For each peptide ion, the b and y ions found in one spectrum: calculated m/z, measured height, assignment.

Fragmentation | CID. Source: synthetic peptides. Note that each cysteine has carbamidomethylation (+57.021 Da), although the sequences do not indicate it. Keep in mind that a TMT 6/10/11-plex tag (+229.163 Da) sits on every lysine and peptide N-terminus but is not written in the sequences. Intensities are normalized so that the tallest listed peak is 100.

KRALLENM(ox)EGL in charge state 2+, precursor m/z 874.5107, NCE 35
585.392	60	b6²⁺
642.414	40	b7²⁺
780.453	100	b9²⁺
808.963	40	b10²⁺
1169.777	20	b6

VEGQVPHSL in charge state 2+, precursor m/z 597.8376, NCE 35
329.239	2	b1
356.193	3	y3
453.246	27	y4
458.281	4	b2
488.774	51	b7²⁺
515.303	1	b3
532.290	46	b8²⁺
552.314	2	y5
643.361	23	b4
737.394	2	y7
742.430	100	b5
839.482	3	b6
866.437	1	y8
976.541	2	b7

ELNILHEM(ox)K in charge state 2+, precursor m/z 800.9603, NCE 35
359.213	100	b1
376.276	48	y1
472.297	20	b2
475.287	8	b6²⁺
523.311	20	y2
539.808	92	b7²⁺
565.315	4	y7²⁺
586.340	52	b3
621.858	4	y8²⁺
652.354	24	y3
699.424	72	b4
789.413	44	y4
812.508	36	b5
902.497	44	y5
949.567	44	b6
1015.581	8	y6
1078.609	60	b7
1129.624	16	y7
1225.645	16	b8
1242.708	28	y8

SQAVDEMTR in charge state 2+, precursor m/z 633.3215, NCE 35
276.167	1	y2
317.202	6	b1
407.207	19	y3
445.261	7	b2
516.298	12	b3
536.250	93	y4
615.366	40	b4
651.277	5	y5
730.393	100	b5
750.345	5	y6
821.382	7	y7
859.436	28	b6
949.441	5	y8
990.476	12	b7
1091.524	8	b8

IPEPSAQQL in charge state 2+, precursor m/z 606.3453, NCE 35
260.160	18	y2
343.254	53	b1
388.219	10	y3
440.307	2	b2
459.256	48	y4
546.288	1	y5
569.350	100	b3
643.341	65	y6
666.402	1	b4
753.434	17	b5
824.472	49	b6
869.436	53	y8
952.530	55	b7
1080.589	1	b8

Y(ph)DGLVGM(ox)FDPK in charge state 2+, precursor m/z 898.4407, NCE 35
376.276	8	y1
473.328	100	y2
588.355	25	y3
645.248	1	b3
735.424	2	y4
758.332	4	b4
857.401	29	b5
882.459	2	y5
914.422	2	b6
939.481	7	y6
1038.549	2	y7
1061.458	2	b7
1208.655	15	y9
1323.682	82	y10
1420.606	2	b10

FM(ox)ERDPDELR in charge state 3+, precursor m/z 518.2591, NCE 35
175.119	8	y1
288.203	76	y2
405.212	4	b4²⁺
417.246	28	y3
450.730	12	y7²⁺
462.726	76	b5²⁺
568.766	48	b7²⁺
629.325	52	y5
633.287	100	b8²⁺
653.317	12	b3
689.829	20	b9²⁺

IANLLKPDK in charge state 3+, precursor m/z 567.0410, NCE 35
188.642	1	y1²⁺
343.254	12	b1
376.276	45	y1
414.291	6	b2
473.310	23	y4²⁺
491.303	2	y2
528.334	6	b3
529.852	12	y5²⁺
556.384	100	b6²⁺
586.394	8	y6²⁺
588.355	55	y3
641.418	10	b4
643.416	12	y7²⁺
662.424	75	b8²⁺
678.934	48	y8²⁺
754.502	10	b5
945.613	3	y4
1111.760	2	b6

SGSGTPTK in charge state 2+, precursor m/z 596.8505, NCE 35
317.202	7	b1
374.224	4	b2
376.276	13	y1
461.256	6	b3
477.323	6	y2
518.277	13	b4
574.376	100	y3
619.325	29	b5
675.424	7	y4
716.378	1	b6
732.445	10	y5
817.425	5	b7
819.477	6	y6
876.499	15	y7

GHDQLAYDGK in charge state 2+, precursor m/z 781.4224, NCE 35
287.192	3	b1
376.276	5	y1
424.251	7	b2
433.297	100	y2
539.278	82	b3
548.324	11	y3
638.330	4	y9²⁺
667.336	21	b4
711.387	18	y4
851.457	16	b6
895.509	11	y6
1014.521	9	b7
1023.567	36	y7
1129.548	87	b8
1138.594	8	y8
1186.569	4	b9
1275.653	3	y9

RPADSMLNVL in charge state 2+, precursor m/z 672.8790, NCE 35
386.271	4	b1
444.234	3	b6²⁺
500.776	7	b7²⁺
554.361	1	b3
557.797	100	b8²⁺
607.332	35	b9²⁺
887.461	2	b6
959.487	1	y9
1000.545	5	b7
1114.588	8	b8